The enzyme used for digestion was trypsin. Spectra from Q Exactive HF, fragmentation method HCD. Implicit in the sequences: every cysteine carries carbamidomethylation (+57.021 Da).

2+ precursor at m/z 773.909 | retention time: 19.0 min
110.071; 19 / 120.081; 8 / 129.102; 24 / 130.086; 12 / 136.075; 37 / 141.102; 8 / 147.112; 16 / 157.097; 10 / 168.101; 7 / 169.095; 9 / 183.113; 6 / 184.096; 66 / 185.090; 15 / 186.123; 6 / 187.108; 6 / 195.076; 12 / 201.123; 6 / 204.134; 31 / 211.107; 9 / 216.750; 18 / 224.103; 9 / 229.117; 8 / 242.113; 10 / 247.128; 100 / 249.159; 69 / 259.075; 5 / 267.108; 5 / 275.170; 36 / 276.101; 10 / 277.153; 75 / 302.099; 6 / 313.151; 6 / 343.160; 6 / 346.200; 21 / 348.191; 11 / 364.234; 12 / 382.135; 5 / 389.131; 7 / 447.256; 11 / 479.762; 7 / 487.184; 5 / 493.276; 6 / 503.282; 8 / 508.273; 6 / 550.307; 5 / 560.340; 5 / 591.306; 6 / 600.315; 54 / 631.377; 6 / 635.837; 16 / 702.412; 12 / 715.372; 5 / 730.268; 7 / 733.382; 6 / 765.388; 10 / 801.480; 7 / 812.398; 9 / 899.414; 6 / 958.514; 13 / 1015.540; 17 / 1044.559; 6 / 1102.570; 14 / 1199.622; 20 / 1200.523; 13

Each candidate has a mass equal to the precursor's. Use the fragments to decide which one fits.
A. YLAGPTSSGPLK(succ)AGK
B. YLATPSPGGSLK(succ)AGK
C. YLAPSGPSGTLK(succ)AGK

C fits best. For the b and y ions, the match counts are 9 for A, 9 for B and 14 for C.

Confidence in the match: 99%
What each peak is:
| m/z | ion |
|---|---|
| 129.102 | y1-H2O |
| 130.086 | y1-NH3 |
| 136.075 | immonium Y |
| 141.102 | int(AP-CO) |
| 147.112 | y1 |
| 157.097 | int(PS-CO) |
| 169.095 | int(AP) |
| 185.090 | int(PS) |
| 186.123 | y2-H2O |
| 187.108 | y2-NH3 |
| 204.134 | y2 |
| 224.103 | int(PSG-H2O) |
| 242.113 | int(PSG) |
| 249.159 | a2 |
| 275.170 | y3 |
| 277.153 | b2 |
| 313.151 | int(APSG) |
| 343.160 | int(PSGT) |
| 348.191 | b3 |
| 479.762 | y9^2+ |
| 503.282 | y4 |
| 508.273 | y10^2+ |
| 591.306 | y12-H2O^2+ |
| 600.315 | y12^2+ |
| 635.837 | y13^2+ |
| 765.388 | precursor-NH3^2+ |
| 812.398 | b9-H2O |
| 958.514 | y9 |
| 1015.540 | y10 |
| 1102.570 | y11 |
| 1199.622 | y12 |